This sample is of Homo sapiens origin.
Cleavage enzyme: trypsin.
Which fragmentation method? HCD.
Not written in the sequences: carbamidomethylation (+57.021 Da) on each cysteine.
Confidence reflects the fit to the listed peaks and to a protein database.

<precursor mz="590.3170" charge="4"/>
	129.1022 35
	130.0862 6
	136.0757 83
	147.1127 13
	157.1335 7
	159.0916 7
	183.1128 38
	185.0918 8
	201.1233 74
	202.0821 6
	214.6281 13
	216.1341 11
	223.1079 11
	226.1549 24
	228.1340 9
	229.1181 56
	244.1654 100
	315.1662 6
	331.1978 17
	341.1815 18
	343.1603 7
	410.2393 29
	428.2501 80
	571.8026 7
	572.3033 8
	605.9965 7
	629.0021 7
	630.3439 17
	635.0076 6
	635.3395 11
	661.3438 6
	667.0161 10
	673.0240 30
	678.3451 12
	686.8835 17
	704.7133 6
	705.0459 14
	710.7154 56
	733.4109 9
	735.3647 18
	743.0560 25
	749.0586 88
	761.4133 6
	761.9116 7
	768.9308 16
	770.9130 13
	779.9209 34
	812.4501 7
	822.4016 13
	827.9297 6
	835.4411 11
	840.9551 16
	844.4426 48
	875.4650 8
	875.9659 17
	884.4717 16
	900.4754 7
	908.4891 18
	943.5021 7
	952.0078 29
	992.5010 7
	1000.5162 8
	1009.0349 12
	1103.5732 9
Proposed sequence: LDLNSKEWIRPLASGSYPSPK
Confidence: 99%
Other possibilities: none
Modifications: none | Calculated mass: 2357.2379 Da | Intensity explained: 86% | Backbone bonds with an ion: 19 of 20 | Measured neutral mass: 2357.239 Da
Peaks accounted for:
	129.1022 35 (y1-H2O)
	130.0862 6 (y1-NH3)
	136.0757 83 (immonium Y)
	147.1127 13 (y1)
	157.1335 7 (n/a)
	159.0916 7 (immonium W)
	183.1128 38 (n/a)
	185.0918 8 (internal-PS)
	201.1233 74 (a2)
	202.0821 6 (internal-NS)
	214.6281 13 (y4 2+)
	216.1341 11 (internal-SK)
	223.1079 11 (n/a)
	226.1549 24 (y2-H2O)
	228.1340 9 (internal-LN)
	229.1181 56 (b2)
	244.1654 100 (y2)
	315.1662 6 (internal-LNS)
	331.1978 17 (y3)
	341.1815 18 (n/a)
	343.1603 7 (internal-DLN)
	410.2393 29 (y4-H2O)
	428.2501 80 (y4)
	571.8026 7 (n/a)
	572.3033 8 (n/a)
	605.9965 7 (y16 3+)
	629.0021 7 (n/a)
	630.3439 17 (y12 2+)
	635.0076 6 (y17 3+)
	635.3395 11 (y17 3+ iso1)
	661.3438 6 (n/a)
	667.0161 10 (n/a)
	673.0240 30 (y18 3+)
	678.3451 12 (y6)
	686.8835 17 (y13 2+)
	704.7133 6 (n/a)
	705.0459 14 (n/a)
	710.7154 56 (y19 3+)
	733.4109 9 (b12 2+)
	735.3647 18 (y7)
	743.0560 25 (n/a)
	749.0586 88 (y20 3+)
	761.4133 6 (n/a)
	761.9116 7 (n/a)
	768.9308 16 (b13 2+)
	770.9130 13 (y14-H2O 2+)
	779.9209 34 (y14 2+)
	812.4501 7 (b14 2+)
	822.4016 13 (y8)
	827.9297 6 (n/a)
	835.4411 11 (y15-H2O 2+)
	840.9551 16 (b15 2+)
	844.4426 48 (y15 2+)
	875.4650 8 (b16-H2O 2+)
	875.9659 17 (b16-NH3 2+)
	884.4717 16 (b16 2+)
	900.4754 7 (n/a)
	908.4891 18 (y16 2+)
	943.5021 7 (y17-NH3 2+)
	952.0078 29 (y17 2+)
	992.5010 7 (n/a)
	1000.5162 8 (y18-NH3 2+)
	1009.0349 12 (y18 2+)
	1103.5732 9 (y11)